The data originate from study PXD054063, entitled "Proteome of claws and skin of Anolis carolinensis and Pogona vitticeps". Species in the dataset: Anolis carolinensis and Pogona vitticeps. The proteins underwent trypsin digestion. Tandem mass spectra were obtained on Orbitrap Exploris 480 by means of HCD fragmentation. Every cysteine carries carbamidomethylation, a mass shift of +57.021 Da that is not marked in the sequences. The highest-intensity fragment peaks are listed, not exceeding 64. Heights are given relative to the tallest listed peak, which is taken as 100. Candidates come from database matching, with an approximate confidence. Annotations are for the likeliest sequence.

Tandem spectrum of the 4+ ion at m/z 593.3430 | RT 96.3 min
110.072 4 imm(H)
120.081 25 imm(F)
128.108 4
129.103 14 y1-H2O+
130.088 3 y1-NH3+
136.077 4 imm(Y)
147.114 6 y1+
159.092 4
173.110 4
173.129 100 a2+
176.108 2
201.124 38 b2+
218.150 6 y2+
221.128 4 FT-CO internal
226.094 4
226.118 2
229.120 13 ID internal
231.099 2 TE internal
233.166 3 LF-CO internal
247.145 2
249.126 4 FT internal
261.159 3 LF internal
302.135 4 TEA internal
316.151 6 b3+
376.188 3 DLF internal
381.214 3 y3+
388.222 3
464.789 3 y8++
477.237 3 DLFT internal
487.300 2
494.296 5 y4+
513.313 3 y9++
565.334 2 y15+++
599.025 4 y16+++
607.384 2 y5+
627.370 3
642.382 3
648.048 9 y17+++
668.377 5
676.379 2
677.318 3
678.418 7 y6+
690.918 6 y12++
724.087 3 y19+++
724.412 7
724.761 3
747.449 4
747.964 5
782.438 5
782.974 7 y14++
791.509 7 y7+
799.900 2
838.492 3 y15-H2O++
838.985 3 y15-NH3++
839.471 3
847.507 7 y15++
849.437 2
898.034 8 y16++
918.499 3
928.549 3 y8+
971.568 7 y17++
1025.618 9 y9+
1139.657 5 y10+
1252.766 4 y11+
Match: SIDLFTEAIKLNPHLAILYAK (confidence 99%)
Chemical formula: C112H180N26O30 | Precursor error: +3.0 ppm | Bond coverage: 18 of 20 | Residues whose order the peaks leave open: S1-I2, A8-I9